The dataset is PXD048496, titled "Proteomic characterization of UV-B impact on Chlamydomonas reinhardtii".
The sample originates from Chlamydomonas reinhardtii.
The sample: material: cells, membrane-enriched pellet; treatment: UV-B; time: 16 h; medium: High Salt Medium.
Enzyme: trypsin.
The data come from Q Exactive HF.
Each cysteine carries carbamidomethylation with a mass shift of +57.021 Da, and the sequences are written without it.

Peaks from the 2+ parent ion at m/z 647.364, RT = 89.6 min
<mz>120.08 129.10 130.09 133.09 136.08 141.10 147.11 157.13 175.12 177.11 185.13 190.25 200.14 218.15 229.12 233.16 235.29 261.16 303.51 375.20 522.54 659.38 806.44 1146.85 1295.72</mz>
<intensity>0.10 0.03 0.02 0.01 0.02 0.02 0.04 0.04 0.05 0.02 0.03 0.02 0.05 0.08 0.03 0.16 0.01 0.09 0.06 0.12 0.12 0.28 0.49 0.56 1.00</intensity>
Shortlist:
1. FLNLFGGVLDAK: 99%
Modified residues: none | Theoretical neutral mass: 1292.7129 Da | Explained intensity: 42% | Protein match: NAD(P)-binding domain-containing protein (CHLRE_11g467755v5, A0A2K3D7X2) | Protein positions: 203-214 | Organism: Chlamydomonas reinhardtii
Explained peaks: 806.44 (y8+) | 659.38 (y7+) | 233.16 (a2+) | 375.20 (b3+) | 120.08 (imm(F)) | 261.16 (b2+) | 218.15 (y2+) | 200.14 (y2-H2O+) | 147.11 (y1+) | 129.10 (y1-H2O+) | 130.09 (y1-NH3+)